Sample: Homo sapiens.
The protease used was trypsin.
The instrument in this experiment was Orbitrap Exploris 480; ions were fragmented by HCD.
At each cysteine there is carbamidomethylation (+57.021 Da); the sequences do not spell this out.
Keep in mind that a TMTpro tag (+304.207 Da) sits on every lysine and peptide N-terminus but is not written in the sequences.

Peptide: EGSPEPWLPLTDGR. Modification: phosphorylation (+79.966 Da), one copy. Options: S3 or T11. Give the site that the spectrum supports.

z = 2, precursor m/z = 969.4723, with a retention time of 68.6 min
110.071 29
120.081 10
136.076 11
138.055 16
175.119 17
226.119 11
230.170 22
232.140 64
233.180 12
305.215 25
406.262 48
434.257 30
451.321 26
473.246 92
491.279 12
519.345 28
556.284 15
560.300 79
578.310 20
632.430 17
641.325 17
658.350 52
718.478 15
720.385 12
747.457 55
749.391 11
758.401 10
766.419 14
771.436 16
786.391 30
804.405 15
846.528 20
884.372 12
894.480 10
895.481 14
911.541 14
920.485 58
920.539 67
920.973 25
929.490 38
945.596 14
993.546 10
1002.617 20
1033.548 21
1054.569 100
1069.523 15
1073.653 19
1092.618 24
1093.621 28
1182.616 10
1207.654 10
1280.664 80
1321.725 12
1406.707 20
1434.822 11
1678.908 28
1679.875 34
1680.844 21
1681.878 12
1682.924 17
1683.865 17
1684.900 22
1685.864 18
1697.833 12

The modification is placed on S3, which gives EGS[+79.9663]PEPWLPLTDGR. Compatible with y6 at 658.350, y9 at 1054.569 and y11 at 1280.664: S3. Not compatible: T11.

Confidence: 99%
Assignments:
175.119  y1
232.140  y2
658.350  y6
771.436  y7
1054.569  y9
1280.664  y11
434.257  b1
491.279  b2
884.372  b5
641.325  y6-17
1406.707  y13-98
560.300  b3-98
786.391  b5-98
1069.523  b7-98
1182.616  b8-98
406.262  a1
920.485  precursor-98^2+
305.215  tag ion